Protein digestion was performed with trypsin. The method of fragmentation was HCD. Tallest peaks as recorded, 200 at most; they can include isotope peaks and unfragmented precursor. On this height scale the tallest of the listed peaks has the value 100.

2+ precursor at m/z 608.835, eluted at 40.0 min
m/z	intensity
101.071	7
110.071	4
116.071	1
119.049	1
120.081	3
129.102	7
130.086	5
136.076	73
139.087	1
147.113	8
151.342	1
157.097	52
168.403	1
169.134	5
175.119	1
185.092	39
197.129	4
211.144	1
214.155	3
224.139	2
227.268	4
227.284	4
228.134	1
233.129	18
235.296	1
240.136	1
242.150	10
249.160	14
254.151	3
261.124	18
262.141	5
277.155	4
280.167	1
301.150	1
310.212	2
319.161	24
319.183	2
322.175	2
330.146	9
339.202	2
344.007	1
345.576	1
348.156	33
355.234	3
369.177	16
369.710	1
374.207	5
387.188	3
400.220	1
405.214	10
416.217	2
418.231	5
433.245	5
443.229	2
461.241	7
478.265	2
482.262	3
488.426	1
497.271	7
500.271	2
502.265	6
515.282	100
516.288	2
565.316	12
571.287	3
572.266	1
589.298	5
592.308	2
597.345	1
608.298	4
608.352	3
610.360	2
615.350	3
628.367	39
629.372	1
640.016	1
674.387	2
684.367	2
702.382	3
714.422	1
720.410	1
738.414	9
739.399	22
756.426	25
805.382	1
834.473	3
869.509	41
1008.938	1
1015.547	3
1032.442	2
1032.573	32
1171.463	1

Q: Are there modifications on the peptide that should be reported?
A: No, none to report.

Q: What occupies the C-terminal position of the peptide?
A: Residue: lysine (K).

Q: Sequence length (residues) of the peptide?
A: A total of 11 residues.

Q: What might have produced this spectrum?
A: SPYLQLPVGDK (firm, 99%)

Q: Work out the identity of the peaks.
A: y1 +K at 147.113, y2 +D at 262.141, y3 +G at 319.161, y4 +V at 418.231, y5 +P at 515.282, y6 +L at 628.367, y7 +Q at 756.426, y8 +L at 869.509, y9 +Y at 1032.573, y10++ +P at 565.316, b2 +SP at 185.092, b3 +Y at 348.156, b4 +L at 461.241, b5 +Q at 589.298, b6 +L at 702.382, y1-H2O at 129.102, y1-NH3 at 130.086, y3-H2O at 301.150, y4-H2O at 400.220, y5-H2O at 497.271, y7-H2O at 738.414, y7-NH3 at 739.399, y7-H2O++ at 369.710, y9-NH3 at 1015.547, b3-H2O at 330.146, b4-H2O at 443.229, b5-H2O at 571.287, b5-NH3 at 572.266, b6-H2O at 684.367, a2 at 157.097, a4 at 433.245, a6 at 674.387, internal-PV-CO at 169.134, internal-PV at 197.129, internal-LP at 211.144, internal-LQ-CO at 214.155, internal-PY-CO at 233.129, internal-LQ at 242.150, internal-YL-CO at 249.160, internal-PVG at 254.151, internal-PY at 261.124, internal-YL at 277.155, internal-LPV at 310.212, internal-QLP at 339.202, internal-LQL at 355.234, internal-PVGD at 369.177, internal-PYL at 374.207, internal-YLQ at 405.214, internal-PYLQ at 502.265, internal-PYLQL at 615.350, imm Q at 101.071, imm Y at 136.076, y5 iso1 at 516.288, y6 iso1 at 629.372

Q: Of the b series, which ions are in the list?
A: b2, b3, b4, b5 and b6.